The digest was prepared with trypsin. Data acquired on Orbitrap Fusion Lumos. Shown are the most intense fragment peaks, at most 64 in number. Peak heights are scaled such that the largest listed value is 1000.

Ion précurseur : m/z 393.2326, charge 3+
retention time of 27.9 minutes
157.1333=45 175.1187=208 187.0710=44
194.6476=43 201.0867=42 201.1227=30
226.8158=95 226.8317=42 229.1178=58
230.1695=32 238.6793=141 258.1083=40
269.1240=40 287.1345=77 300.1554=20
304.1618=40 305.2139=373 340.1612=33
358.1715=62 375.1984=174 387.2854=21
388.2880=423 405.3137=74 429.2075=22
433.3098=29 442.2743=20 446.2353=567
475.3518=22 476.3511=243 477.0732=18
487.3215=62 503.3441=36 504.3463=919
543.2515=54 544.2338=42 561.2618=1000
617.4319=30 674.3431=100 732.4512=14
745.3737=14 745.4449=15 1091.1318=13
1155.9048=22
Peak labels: 175.1187 [y1 +R] | 304.1618 [y2 +E] | 375.1984 [y3 +A] | 446.2353 [y4 +A] | 561.2618 [y5 +D] | 674.3431 [y6 +I] | 504.3463 [b2 +K[+304.2071]A] | 617.4319 [b3 +I] | 732.4512 [b4 +D] | 287.1345 [y2-NH3] | 358.1715 [y3-NH3] | 429.2075 [y4-NH3] | 543.2515 [y5-H2O] | 544.2338 [y5-NH3] | 487.3215 [b2-NH3] | 405.3137 [a1] | 476.3511 [a2] | 187.0710 [internal DA] | 201.0867 [internal AE] | 201.1227 [internal ID-CO] | 229.1178 [internal ID] | 258.1083 [internal DAA] | 300.1554 [internal AID] | 305.2139 [intact tag]
Best match: K[+304.2071]AIDAAER (prob. 90%); [+304.2071]-KAIDAAER (prob. 10%)
The doubt is over which residue is modified.
PTMs: a TMTpro tag on K1; Formula: C44[13C]7H89N13[15N]2O16; Calculated monoisotopic mass: 1176.6787 Da; Error: -2.3 ppm; Bonds covered: 6 of 7; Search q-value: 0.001